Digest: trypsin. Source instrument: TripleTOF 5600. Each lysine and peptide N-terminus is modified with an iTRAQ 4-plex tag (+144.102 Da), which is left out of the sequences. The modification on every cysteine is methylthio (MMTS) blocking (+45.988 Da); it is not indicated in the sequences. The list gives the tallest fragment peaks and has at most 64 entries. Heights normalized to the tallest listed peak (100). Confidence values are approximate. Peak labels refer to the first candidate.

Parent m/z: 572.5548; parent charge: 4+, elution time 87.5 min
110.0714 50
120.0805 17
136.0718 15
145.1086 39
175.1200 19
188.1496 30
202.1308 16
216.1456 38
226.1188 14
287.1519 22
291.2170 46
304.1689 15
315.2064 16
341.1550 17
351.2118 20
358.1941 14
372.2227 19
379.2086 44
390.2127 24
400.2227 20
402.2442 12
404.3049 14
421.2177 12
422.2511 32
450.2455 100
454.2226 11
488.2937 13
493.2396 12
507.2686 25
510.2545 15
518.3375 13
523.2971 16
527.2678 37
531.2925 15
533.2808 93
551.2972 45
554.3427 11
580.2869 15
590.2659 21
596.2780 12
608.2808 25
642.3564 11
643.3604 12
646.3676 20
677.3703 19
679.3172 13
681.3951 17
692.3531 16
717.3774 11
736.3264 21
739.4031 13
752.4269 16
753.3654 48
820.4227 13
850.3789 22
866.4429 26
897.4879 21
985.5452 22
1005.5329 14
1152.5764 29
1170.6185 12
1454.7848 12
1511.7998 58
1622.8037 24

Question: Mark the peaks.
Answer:
y1 +R: 175.1200
y3 +TN: 390.2127
y4 +H: 527.2678
y6 +PE: 753.3654
y7 +L: 866.4429
y11²⁺: 677.3703
y12 +T: 1454.7848
y13 +G: 1511.7998
y14²⁺ +Q: 820.4227
b1 +A: 216.1456
b2 +Y: 379.2086
b3 +A: 450.2455
b4 +T: 551.2972
y6-NH3: 736.3264
y8-NH3: 1005.5329
y9-NH3: 1152.5764
b4-H2O: 533.2808
a1: 188.1496
a2: 351.2118
a3: 422.2511
a4: 523.2971
int. PQ: 226.1188
int. AIFR: 488.2937
Imm-H: 110.0714
Imm-F: 120.0805
cleaved tag: 145.1086

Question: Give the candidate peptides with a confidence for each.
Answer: AYATPQGTAIFRLPEHTNR
Estimated probability: 99%

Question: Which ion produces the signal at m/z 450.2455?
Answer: m/z 450.2455 is identified as b3, representing the first 3 residues (AYA), charge 1+.

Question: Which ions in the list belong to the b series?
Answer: b1, b2, b3 and b4.

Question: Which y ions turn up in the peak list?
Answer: y1, y3, y4, y6, y7, y11, y12, y13 and y14.

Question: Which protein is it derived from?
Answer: Branched-chain-amino-acid aminotransferase (ilvE, B7J566), residues 43 to 61.